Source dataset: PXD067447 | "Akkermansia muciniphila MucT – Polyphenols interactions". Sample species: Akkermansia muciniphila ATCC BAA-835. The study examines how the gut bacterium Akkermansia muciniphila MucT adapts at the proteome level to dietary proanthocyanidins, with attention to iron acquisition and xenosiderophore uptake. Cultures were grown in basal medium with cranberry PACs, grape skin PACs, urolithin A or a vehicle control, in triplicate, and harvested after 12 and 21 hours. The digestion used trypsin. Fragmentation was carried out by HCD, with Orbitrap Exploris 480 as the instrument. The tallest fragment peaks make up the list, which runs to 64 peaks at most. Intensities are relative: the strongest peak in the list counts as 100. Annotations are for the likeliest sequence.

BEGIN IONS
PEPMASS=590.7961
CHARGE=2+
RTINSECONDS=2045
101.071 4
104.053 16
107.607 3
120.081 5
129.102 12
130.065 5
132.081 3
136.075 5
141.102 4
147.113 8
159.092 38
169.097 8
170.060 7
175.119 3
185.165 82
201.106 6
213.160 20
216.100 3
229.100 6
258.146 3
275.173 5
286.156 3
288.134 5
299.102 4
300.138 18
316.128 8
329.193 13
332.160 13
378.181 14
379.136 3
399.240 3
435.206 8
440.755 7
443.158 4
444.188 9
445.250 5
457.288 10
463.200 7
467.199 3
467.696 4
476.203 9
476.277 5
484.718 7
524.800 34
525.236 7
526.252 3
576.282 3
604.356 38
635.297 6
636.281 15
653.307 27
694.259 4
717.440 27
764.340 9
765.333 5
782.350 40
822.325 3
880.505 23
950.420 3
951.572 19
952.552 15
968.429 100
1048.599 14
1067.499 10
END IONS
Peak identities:
m/z 147.11: y1
m/z 275.17: y2
m/z 378.18: y3
m/z 653.31: y5
m/z 782.35: y6
m/z 968.43: y7
m/z 484.72: y7++
m/z 1067.50: y8
m/z 213.16: b2
m/z 399.24: b3
m/z 129.10: y1-H2O
m/z 258.15: y2-NH3
m/z 636.28: y5-NH3
m/z 764.34: y6-H2O
m/z 950.42: y7-H2O
m/z 476.20: y7-NH3++
m/z 185.17: a2
m/z 286.16: internal VW
m/z 288.13: internal WE-CO
m/z 316.13: internal WE
m/z 444.19: internal WEQ
m/z 101.07: imm. Q
m/z 120.08: imm. F
m/z 159.09: imm. W
Ranking:
1. LVWEQFCQK (confident)
Chemical formula: C55H81N13O14S; Calculated monoisotopic mass: 1179.5747 Da; Intensity explained: 54%; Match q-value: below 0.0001; Protein match: Thioredoxin domain (Amuc_1841, B2UN47); Residues: 220-228; Protein's organism: Akkermansia muciniphila; Neutral mass: 1179.578 Da; Residues whose order the peaks leave open: Q5-F6